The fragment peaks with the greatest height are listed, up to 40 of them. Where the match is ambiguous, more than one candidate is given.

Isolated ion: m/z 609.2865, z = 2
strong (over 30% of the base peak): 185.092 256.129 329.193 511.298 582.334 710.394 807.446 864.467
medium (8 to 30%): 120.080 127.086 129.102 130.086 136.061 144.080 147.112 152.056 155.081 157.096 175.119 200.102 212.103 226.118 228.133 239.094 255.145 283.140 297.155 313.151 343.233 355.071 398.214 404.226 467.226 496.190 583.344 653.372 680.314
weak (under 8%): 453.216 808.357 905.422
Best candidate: [Acetyl]-AAAGPGAALS[Phospho]PGR
P(correct): 0.99
Alternatives: nothing close
Modified residues: acetylation on the N-terminus and phosphorylation on S10 | Chemical formula: C48H81N16O19P | Error: -1.4 ppm | Intensity explained: 84% | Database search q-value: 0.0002 | Protein match: PHD finger protein 10 (Phf10, K4DI61) | Location: 2-14 | Taxon: Mus musculus | Precursor neutral mass: 1216.558 Da
Annotated peaks: 127.09 int(GP-CO), 155.08 int(GP), 157.10 a2, 175.12 y1, 185.09 b2, 200.10 int(AAG), 212.10 int(GPG), 226.12 int(AGP), 228.13 a3, 256.13 b3, 283.14 int(AGPG), 297.16 int(AAGP), 313.15 b4, 329.19 y3, 398.21 y4-H3PO4, 404.23 y9-H3PO4++, 453.22 y9++, 467.23 b6, 496.19 y4, 511.30 y5-H3PO4, 582.33 y6-H3PO4, 653.37 y7-H3PO4, 680.31 y6, 710.39 y8-H3PO4, 807.45 y9-H3PO4, 864.47 y10-H3PO4, 905.42 y9

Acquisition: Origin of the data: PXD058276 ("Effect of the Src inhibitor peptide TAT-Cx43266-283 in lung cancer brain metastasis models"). The specimen is from Mus musculus. The study tests whether the Src inhibitor peptide TAT-Cx43266-283 acts against lung cancer brain metastasis, using cancer stem cells from the murine LLC lung cancer line in vitro and as intracranial implants in immunocompetent mice. Phosphoproteomics of cells or brain tumour tissue was used to find signalling pathways changed by the peptide. Sample conditions: extract: phosphopeptides (titanium dioxide enrichment). Protease used: trypsin. Run on Q Exactive.